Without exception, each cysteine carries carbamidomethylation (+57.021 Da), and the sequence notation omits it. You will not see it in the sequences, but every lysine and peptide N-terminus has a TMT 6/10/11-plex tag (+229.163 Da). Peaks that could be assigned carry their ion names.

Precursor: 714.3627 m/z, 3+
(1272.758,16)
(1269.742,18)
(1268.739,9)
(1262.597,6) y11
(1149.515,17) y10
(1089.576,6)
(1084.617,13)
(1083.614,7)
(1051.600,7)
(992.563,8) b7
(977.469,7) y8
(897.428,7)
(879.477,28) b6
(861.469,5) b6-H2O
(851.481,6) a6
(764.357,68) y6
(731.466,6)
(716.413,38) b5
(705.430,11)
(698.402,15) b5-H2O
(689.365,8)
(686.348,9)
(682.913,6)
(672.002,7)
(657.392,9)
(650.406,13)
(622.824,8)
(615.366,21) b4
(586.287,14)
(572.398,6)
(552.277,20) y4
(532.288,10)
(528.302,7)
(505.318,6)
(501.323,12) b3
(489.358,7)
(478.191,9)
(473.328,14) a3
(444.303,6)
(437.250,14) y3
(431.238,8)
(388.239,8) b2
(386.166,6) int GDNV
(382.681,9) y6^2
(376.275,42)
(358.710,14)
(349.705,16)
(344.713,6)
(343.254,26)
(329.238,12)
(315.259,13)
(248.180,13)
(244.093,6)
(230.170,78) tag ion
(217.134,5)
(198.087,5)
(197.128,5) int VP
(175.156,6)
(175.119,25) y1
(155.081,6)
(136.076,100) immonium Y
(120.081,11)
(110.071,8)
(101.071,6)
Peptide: SAINTYIGDNVPDDYVR
Posterior probability: 0.99
Also possible: none
Chemical formula: C91[13C]4H146N23[15N]O32 | Bonds covered: 11 of 16 | Source protein: Adenylyl-sulfate reductase subunit alpha (DQK91_00230, A0A6P1ZPA3) | Residues: 75-91 | Protein's organism: Oceanidesulfovibrio marinus | Peptide ends: one end was not made by the enzyme | Order not fixed by the main ion series: S1-A2, G8-D9, N10-V11, P12-D13, Y15-V16

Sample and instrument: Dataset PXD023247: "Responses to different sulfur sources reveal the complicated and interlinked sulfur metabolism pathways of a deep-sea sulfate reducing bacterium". In terms of species, the sample is from Oceanidesulfovibrio marinus. Sample conditions: run type: fraction series; strain: CS1; material: cells. Enzyme: trypsin. Note that the data were acquired on Q Exactive Plus with HCD fragmentation.